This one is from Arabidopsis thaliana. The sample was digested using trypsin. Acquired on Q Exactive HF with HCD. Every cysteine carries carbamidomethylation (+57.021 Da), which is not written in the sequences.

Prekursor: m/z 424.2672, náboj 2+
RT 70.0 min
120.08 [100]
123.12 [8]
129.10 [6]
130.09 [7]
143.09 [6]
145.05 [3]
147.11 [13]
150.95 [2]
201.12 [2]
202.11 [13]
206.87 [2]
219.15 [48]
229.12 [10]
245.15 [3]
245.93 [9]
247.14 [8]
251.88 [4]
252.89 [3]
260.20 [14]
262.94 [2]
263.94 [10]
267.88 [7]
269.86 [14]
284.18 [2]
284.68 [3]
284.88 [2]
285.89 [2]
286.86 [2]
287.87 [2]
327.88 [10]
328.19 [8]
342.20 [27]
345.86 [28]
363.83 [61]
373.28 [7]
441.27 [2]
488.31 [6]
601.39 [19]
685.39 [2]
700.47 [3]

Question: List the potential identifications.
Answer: FVLDLLK, 0.99

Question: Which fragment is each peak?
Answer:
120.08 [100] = Imm-F
123.12 [8] = ?
129.10 [6] = y1-H2O+
130.09 [7] = y1-NH3+
143.09 [6] = ?
145.05 [3] = ?
147.11 [13] = y1+
150.95 [2] = ?
201.12 [2] = int LD-CO
202.11 [13] = ?
206.87 [2] = ?
219.15 [48] = a2+
229.12 [10] = int LD
245.15 [3] = ?
245.93 [9] = ?
247.14 [8] = b2+
251.88 [4] = ?
252.89 [3] = ?
260.20 [14] = y2+
262.94 [2] = ?
263.94 [10] = ?
267.88 [7] = ?
269.86 [14] = ?
284.18 [2] = ?
284.68 [3] = ?
284.88 [2] = ?
285.89 [2] = ?
286.86 [2] = ?
287.87 [2] = ?
327.88 [10] = ?
328.19 [8] = int VLD
342.20 [27] = int LDL
345.86 [28] = ?
363.83 [61] = ?
373.28 [7] = y3+
441.27 [2] = int VLDL
488.31 [6] = y4+
601.39 [19] = y5+
685.39 [2] = ?
700.47 [3] = y6+

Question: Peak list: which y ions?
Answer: y1, y2, y3, y4, y5 and y6.

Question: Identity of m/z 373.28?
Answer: m/z 373.28 is identified as y3+, representing the last 3 residues (LLK), charge 1+.